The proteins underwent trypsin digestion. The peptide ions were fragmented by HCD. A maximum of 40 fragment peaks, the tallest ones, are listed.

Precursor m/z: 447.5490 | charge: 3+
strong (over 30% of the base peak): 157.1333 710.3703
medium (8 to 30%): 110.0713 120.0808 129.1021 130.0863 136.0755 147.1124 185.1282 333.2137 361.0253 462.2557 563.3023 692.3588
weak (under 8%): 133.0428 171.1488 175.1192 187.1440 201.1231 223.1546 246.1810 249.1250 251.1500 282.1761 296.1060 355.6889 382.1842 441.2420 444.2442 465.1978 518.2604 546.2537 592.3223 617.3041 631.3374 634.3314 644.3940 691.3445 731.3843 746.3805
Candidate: TGC[+57.0215]YLFSHEVK
Match probability: 0.60
Alternative assignments: none of these (prob. 0.40)
Measured neutral mass: 1339.625 Da
Ion assignments: 147.1124 = y_1; 246.1810 = y_2; 746.3805 = y_6; 129.1021 = y_1-H2O; 130.0863 = y_1-NH3; 110.0713 = immonium H; 120.0808 = immonium F; 133.0428 = immonium C(cam); 136.0755 = immonium Y